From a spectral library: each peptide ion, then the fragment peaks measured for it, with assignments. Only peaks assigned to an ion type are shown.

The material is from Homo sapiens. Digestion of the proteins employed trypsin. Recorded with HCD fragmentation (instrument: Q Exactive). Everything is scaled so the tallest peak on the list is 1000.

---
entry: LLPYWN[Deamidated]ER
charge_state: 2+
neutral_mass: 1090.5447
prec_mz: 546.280
mass_to_charge: [304.161,233.128,605.268,199.180,175.119,159.091,768.332,865.385,419.189,261.122,158.092,287.135,227.175,286.153]
y: [1000,423,395,295,287,263,206,180,153,110,38,35,30,18]
annotation: ["y2","int(PY-CO)","y4","a2","y1","immonium W","y5","y6","y3","int(PY)","y1-NH3","y2-NH3","b2","y2-H2O"]
Probability: 0.99

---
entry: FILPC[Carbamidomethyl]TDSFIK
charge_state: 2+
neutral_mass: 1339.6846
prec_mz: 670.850
mass_to_charge: [233.165,261.160,967.454,474.167,870.400,258.091,710.372,230.095,484.231,708.263,494.298,147.113,359.140,260.197]
y: [1000,410,384,158,132,104,103,94,93,92,51,36,31,24]
annotation: ["a2","b2","y8","int(PC[Carbamidomethyl]TD)","y7","int(PC[Carbamidomethyl])","y6","int(PC[Carbamidomethyl]-CO)","y8++","int(PC[Carbamidomethyl]TDSF)","y4","y1","int(PC[Carbamidomethyl]T)","y2"]
Probability: 0.99